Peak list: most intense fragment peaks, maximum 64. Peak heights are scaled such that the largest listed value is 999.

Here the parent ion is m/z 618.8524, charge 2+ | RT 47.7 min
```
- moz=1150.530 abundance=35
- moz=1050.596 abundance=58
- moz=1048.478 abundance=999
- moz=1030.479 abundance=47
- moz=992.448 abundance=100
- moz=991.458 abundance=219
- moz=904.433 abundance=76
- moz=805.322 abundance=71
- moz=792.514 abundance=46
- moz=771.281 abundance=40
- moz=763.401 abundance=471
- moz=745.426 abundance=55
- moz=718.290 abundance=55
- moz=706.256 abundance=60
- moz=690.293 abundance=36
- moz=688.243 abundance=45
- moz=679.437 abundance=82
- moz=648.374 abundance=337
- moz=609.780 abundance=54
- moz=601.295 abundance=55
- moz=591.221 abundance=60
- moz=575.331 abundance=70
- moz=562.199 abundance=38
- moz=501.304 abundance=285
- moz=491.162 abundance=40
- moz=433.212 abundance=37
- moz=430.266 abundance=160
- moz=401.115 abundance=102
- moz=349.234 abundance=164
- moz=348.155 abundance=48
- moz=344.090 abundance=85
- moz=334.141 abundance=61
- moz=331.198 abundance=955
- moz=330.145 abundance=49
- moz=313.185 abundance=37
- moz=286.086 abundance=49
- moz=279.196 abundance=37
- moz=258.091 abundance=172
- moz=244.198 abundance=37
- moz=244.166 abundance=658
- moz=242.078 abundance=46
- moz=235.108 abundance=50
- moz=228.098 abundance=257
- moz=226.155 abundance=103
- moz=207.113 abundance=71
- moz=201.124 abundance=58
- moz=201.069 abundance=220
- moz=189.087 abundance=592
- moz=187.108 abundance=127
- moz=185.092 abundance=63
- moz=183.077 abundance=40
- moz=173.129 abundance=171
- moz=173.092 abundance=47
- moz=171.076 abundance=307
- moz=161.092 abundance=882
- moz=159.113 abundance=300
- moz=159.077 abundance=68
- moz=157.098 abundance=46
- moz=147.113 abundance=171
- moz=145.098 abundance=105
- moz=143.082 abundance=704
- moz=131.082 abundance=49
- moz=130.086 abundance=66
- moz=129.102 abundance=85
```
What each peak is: none made
Hits: none found
Observed mass: 1235.690 Da

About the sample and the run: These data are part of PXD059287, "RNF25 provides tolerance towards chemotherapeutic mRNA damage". Species: Homo sapiens. The enzyme used for digestion was trypsin. Spectra were acquired by HCD fragmentation; the instrument was Q Exactive Plus.